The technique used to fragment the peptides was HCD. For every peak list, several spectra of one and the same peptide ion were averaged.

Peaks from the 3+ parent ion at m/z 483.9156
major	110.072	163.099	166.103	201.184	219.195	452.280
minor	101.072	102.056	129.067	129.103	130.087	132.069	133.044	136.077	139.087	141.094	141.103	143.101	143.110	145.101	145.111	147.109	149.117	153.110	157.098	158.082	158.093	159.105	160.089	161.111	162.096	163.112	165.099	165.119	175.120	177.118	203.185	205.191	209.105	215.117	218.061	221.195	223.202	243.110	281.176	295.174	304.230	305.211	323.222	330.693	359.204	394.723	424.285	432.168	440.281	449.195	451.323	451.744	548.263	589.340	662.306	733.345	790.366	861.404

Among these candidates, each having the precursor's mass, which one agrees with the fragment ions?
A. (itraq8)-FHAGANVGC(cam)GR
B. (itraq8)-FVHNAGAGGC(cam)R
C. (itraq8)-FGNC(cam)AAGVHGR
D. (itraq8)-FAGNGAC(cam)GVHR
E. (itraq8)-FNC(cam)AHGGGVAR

Answer: A
b and y ions matched: 14 for A, 3 for B, 2 for C, 2 for D and 2 for E.

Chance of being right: 99%
Fragment matches: 175.120 (y1), 449.195 (y4), 548.263 (y5), 662.306 (y6), 733.345 (y7), 790.366 (y8), 861.404 (y9), 452.280 (b1), 589.340 (b2), 295.174 (b2^2+), 330.693 (b3^2+), 359.204 (b4^2+), 394.723 (b5^2+), 451.744 (b6^2+), 158.093 (y1-NH3), 215.117 (y2-NH3), 432.168 (y4-NH3), 424.285 (a1), 101.072 (int(AG-CO)), 129.067 (int(AG)), 129.103 (int(VG-CO)), 157.098 (int(VG)), 209.105 (int(HA)), 218.061 (int(GC(cam))), 243.110 (int(GAN)), 110.072 (immonium H), 133.044 (immonium C(cam)), 305.211 (tag ion)